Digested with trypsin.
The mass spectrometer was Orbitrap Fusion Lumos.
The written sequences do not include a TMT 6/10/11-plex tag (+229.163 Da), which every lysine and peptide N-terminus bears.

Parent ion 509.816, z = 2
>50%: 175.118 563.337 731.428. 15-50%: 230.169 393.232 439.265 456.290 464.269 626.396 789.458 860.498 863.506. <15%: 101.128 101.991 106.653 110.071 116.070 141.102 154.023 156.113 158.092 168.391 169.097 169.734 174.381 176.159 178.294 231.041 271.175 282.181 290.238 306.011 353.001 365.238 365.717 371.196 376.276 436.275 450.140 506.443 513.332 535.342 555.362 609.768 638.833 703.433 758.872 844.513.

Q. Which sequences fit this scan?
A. YAVPALR [firm]

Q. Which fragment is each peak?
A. internal-PA-CO at 141.102, y1-NH3 at 158.092, internal-PA at 169.097, y1 at 175.118, whole tag at 230.169, y2-NH3 at 271.175, internal-PAL at 282.181, a1 at 365.238, b1 at 393.232, a2 at 436.275, y4-NH3 at 439.265, y4 at 456.290, b2 at 464.269, a3 at 535.342, y5 at 555.362, b3 at 563.337, y6 at 626.396, a5 at 703.433, b5 at 731.428, b6 at 844.513

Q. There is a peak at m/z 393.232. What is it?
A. mz=393.232; ion=b1; description=the first residue (Y), charge 1+

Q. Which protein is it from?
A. Protein disulfide-isomerase A5 (PDIA5, A0A8C0TL18), residues 364 to 370.

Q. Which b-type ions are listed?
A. b1, b2, b3, b5 and b6.